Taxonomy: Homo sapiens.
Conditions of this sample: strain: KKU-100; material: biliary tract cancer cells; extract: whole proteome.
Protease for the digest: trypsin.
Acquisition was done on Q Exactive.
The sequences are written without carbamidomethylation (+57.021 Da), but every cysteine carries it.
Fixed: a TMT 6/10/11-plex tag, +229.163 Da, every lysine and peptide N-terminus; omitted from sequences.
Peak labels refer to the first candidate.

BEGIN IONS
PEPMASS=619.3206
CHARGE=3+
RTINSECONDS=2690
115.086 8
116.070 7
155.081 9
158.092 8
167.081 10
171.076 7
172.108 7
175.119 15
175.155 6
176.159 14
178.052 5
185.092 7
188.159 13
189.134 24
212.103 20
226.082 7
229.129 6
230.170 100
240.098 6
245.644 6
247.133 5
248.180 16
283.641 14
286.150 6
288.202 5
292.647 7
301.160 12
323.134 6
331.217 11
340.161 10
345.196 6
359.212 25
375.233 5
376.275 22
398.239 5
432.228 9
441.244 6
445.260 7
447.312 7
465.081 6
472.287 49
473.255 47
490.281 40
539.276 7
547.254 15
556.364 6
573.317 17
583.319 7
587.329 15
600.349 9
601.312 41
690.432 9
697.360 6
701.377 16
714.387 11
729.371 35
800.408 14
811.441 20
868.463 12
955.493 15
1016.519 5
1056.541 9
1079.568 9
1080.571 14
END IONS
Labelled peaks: 189.134: y1 +R[Methyl], 288.202: y2 +V, 375.233: y3 +S, 472.287: y4 +P, 600.349: y5 +Q, 714.387: y6 +N, 811.441: y7 +P, 868.463: y8 +G, 955.493: y9 +S, 1056.541: y10 +T, 359.212: b1 +E, 473.255: b2 +N, 601.312: b3 +Q, 729.371: b4 +Q, 800.408: b5 +A, 172.108: y1-NH3, 583.319: y5-NH3, 697.360: y6-NH3, 331.217: a1, 445.260: a2, 573.317: a3, 701.377: a4, 155.081: internal-GP, 167.081: internal-PS-H2O, 185.092: internal-PS, 212.103: internal-PN, 340.161: internal-PNQ, 230.170: intact tag
Shortlist:
1) ENQQATSGPNQPSVR[Methyl] (prob. 0.90)
Precursor error: +0.7 ppm
Intensity explained: 61%
Bond coverage: 14 of 14
Source protein: Y-box-binding protein 3 (YBX3, P16989)
Location: 312-326
Neutral mass: 1854.940 Da
Stretches of unproven order: none